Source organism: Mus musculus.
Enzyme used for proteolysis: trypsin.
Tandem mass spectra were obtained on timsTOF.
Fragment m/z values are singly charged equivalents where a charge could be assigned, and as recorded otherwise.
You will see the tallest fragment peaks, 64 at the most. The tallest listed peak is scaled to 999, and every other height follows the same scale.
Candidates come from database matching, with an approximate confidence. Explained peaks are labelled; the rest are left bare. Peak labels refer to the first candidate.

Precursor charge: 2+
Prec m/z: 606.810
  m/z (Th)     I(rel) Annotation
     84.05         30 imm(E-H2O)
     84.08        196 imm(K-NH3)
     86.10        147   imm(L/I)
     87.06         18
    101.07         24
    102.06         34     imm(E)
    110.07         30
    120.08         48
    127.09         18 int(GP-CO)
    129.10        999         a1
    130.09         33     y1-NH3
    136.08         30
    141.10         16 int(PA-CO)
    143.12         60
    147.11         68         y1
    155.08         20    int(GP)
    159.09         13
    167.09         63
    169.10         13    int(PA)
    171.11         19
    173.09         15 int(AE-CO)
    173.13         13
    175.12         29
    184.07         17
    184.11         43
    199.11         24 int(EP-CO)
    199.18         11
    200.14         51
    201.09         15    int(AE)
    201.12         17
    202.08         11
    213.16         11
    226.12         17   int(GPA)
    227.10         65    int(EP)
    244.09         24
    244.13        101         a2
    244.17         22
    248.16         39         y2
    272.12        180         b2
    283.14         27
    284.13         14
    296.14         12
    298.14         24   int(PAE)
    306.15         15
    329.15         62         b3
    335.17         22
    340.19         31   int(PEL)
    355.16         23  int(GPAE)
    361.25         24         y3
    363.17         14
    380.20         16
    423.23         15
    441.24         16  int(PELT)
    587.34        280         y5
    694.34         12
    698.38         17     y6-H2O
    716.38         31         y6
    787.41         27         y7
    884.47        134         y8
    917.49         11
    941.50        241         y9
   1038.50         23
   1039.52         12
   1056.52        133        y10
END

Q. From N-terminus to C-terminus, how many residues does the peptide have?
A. Number of residues: 11.

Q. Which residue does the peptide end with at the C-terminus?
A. That is lysine (K).

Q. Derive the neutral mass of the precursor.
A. 1211.605 Da, i.e. (m/z − 1.00728) × 2.

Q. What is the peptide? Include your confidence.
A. [Carbamidomethyl]-VDGPAEPELTK
Confidence: very likely, 85%
Not ruled out: n/a

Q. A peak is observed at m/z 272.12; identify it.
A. The signal at m/z 272.12 corresponds to b2, namely the first 2 residues (VD), charge 1+.

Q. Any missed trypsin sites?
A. The peptide contains none.